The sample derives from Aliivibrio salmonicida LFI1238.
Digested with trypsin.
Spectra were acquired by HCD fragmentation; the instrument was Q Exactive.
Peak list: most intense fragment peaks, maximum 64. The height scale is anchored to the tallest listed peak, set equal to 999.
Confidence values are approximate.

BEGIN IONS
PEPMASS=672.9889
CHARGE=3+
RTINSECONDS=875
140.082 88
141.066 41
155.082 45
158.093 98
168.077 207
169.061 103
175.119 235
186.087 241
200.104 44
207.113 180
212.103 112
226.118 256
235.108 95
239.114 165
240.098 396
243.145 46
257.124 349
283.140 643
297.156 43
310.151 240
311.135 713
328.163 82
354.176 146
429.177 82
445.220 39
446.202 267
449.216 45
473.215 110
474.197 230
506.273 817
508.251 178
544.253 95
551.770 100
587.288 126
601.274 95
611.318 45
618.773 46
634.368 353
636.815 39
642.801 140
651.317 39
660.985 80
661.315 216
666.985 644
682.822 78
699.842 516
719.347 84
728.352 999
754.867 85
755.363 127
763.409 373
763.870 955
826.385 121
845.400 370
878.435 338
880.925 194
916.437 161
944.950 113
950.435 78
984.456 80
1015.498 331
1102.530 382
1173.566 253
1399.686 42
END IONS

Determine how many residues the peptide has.
19 residues in total.

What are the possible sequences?
QGAAYAGPQASHDEKPSFR
ID confidence: 99%

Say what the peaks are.
GP internal = 155.082 | a2 = 158.093 | b2-H2O = 168.077 | b2-NH3 = 169.061 | y1 = 175.119 | b2 = 186.087 | QA internal = 200.104 | AY-CO internal = 207.113 | PQ internal = 226.118 | AY internal = 235.108 | b3-H2O = 239.114 | b3-NH3 = 240.098 | b3 = 257.124 | GPQ internal = 283.140 | PQA internal = 297.156 | b4-H2O = 310.151 | b4-NH3 = 311.135 | b4 = 328.163 | AGPQ internal = 354.176 | b5-H2O = 473.215 | b5-NH3 = 474.197 | y4 = 506.273 | y8++ = 508.251 | b6-H2O = 544.253 | y9++ = 551.770 | y10++ = 587.288 | b7-H2O = 601.274 | b13-H2O++ = 618.773 | y5 = 634.368 | y11-NH3++ = 642.801 | y11++ = 651.317 | precursor-H2O+++ = 666.985 | y12++ = 699.842 | y13-H2O++ = 719.347 | y13++ = 728.352 | y14-H2O++ = 754.867 | y14-NH3++ = 755.363 | y6 = 763.409 | y14++ = 763.870 | b9-H2O = 826.385 | y15++ = 845.400 | y7 = 878.435 | y16++ = 880.925 | y17++ = 916.437 | y18++ = 944.950 | b11-H2O = 984.456 | y8 = 1015.498 | y9 = 1102.530 | y10 = 1173.566